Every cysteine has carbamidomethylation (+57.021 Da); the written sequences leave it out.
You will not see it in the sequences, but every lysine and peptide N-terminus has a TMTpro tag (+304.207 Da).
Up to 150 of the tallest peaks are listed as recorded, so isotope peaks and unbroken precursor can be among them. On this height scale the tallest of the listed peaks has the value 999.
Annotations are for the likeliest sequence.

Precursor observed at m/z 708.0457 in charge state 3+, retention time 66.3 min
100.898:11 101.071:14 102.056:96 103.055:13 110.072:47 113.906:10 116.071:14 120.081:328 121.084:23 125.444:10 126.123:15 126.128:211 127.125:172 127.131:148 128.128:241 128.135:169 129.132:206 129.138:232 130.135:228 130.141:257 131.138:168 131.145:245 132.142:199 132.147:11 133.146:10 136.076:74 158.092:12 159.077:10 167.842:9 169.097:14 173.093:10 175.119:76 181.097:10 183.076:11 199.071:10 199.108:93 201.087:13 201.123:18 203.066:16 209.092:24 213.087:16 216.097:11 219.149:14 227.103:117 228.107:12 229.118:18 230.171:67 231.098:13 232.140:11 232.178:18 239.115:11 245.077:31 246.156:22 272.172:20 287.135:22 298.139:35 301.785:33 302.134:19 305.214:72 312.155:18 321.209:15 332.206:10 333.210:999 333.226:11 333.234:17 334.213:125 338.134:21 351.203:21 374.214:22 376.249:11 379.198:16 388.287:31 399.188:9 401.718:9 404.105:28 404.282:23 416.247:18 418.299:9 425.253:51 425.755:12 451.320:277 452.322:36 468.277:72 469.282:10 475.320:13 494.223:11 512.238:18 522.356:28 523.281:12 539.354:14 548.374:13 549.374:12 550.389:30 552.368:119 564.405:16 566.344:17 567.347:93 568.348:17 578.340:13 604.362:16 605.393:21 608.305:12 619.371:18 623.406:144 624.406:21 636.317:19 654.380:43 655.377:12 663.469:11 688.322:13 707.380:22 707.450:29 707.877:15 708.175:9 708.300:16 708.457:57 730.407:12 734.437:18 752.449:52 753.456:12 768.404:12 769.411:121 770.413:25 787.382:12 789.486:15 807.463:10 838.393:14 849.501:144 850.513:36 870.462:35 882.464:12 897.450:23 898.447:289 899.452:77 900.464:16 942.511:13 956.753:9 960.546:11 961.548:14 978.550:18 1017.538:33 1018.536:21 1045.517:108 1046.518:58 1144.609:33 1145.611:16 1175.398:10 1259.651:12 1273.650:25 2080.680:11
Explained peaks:
- 451.32: y1+ +K
- 552.37: y2+ +T
- 623.41: y3+ +A
- 752.45: y4+ +E
- 849.50: y5+ +P
- 425.25: y5++
- 978.55: y6+ +E
- 468.28: b1+ +Y
- 567.35: b2+ +V
- 654.38: b3+ +S
- 769.41: b4+ +D
- 898.45: b5+ +E
- 1045.52: b6+ +F
- 605.39: y3-H2O+
- 734.44: y4-H2O+
- 416.25: y5-H2O++
- 539.35: a2+
- 173.09: internal-AT
- 183.08: internal-EA-H2O
- 199.11: internal-EP-CO
- 201.09: internal-EA
- 201.12: internal-VE-CO
- 203.07: internal-SD
- 209.09: internal-EP-H2O
- 227.10: internal-EP
- 229.12: internal-VE
- 245.08: internal-DE
- 298.14: internal-PEA
- 302.13: internal-VSD
- 399.19: internal-PEAT
- 102.06: imm. E
- 120.08: imm. F
- 136.08: imm. Y
- 305.21: whole tag
- 126.12: reporter
- 126.13: reporter
- 127.13: reporter
- 127.13: reporter
- 128.13: reporter
- 128.14: reporter
- 129.13: reporter
- 129.14: reporter
- 130.14: reporter
- 130.14: reporter
- 131.14: reporter
- 131.15: reporter
- 132.14: reporter
- 132.15: reporter
- 133.15: reporter
- 121.08: imm. F M+1
- 228.11: internal-EP M+1
- 425.76: y5++ M+1
- 452.32: y1+ M+1
- 469.28: b1+ M+1
- 568.35: b2+ M+1
- 624.41: y3+ M+1
- 753.46: y4+ M+1
- 770.41: b4+ M+1
- 899.45: b5+ M+1
- 1046.52: b6+ M+1
Proposed sequence: YVSDEFVEPEATK
Confidence: secure, 99%
Chemical formula: C84[13C]14H150N16[15N]4O31
Calculated mass: 2121.1127 Da
Precursor error: +1.2 ppm
Bonds covered: 12 of 12
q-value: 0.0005

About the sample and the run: Material from Arabidopsis thaliana was analysed. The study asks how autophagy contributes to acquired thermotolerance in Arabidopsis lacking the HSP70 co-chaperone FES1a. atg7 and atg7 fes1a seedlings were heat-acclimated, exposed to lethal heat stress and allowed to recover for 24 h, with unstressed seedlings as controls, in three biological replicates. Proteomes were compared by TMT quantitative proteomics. The sample: material: seedlings; medium: MS solid medium. Protease for the digest: trypsin. MS2 spectra: HCD, acquired on Q Exactive HF.